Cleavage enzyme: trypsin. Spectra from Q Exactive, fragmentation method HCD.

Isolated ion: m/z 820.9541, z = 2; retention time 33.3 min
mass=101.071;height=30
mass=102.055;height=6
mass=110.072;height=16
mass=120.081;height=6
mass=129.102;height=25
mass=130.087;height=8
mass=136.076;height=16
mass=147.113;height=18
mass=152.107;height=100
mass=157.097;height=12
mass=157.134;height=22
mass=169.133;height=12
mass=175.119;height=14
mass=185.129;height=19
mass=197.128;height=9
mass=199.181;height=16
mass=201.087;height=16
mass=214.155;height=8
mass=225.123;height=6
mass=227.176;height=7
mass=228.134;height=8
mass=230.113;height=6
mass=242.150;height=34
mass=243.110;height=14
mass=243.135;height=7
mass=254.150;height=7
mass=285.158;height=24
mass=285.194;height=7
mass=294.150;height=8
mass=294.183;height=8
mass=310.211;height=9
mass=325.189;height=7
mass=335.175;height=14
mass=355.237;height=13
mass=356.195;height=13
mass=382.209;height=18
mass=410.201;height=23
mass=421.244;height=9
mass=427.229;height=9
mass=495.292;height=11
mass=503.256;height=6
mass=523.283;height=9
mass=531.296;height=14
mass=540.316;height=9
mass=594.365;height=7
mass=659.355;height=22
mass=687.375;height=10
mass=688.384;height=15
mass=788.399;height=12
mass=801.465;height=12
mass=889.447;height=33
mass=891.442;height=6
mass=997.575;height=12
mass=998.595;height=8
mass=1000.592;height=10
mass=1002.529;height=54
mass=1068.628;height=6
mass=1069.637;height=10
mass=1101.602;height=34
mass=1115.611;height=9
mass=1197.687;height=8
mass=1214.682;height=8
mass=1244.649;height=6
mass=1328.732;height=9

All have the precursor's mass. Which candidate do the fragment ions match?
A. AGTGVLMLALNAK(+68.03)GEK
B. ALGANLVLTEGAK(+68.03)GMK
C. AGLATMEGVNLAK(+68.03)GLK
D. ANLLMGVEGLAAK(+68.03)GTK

Final answer: B, ALGANLVLTEGAK(+68.03)GMK.

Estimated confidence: very strong
Annotated peaks:
- 102.055: Imm-E
- 129.102: y1-H2O
- 130.087: y1-NH3
- 147.113: y1
- 157.134: a2
- 185.129: b2
- 214.155: a3
- 242.150: b3
- 243.110: int(GAN)
- 325.189: int(GAK(+68.03))
- 335.175: y3
- 356.195: int(LGAN)
- 382.209: int(GAK(+68.03)G)
- 410.201: b5-NH3
- 427.229: b5
- 523.283: b6-NH3
- 531.296: y4
- 540.316: b6
- 659.355: y6
- 788.399: y7
- 889.447: y8
- 1002.529: y9
- 1101.602: y10
- 1214.682: y11
- 1328.732: y12